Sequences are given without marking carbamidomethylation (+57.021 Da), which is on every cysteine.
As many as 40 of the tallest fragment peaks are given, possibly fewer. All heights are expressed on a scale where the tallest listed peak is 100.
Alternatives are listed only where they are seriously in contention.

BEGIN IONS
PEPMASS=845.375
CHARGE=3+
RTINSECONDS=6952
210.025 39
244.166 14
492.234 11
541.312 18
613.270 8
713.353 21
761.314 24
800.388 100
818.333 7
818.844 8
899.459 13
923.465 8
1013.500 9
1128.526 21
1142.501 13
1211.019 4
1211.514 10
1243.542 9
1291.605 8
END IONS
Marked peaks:
y5	541.312
y7	713.353
y8	800.388
y9	899.459
y10	1013.500
y11	1128.526
y12	1291.605
y21^2	1211.019
b9	1142.501
b10	1243.542
b12^2	761.314
b13^2	818.333
b10-H2O^2	613.270
y21^2 isotope	1211.514
Best match: INDDARYYMTYDNVSGDHSGIK
Conf.: 90%
PTMs: none; Calculated monoisotopic mass: 2533.1180 Da; Matched intensity: 77%; Cleavages seen: 9 of 21; Organism: Pseudomonas putida

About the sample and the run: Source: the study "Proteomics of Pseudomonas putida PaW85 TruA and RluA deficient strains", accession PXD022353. Species: Pseudomonas putida KT2440. Sample details: strain: PaW85 (KT2440 isogenic); material: whole cells; genotype: rluA deletion; medium: M9 glucose + casamino acids; time: mid-log phase. Proteolysis: trypsin. Instrument used: LTQ Orbitrap XL.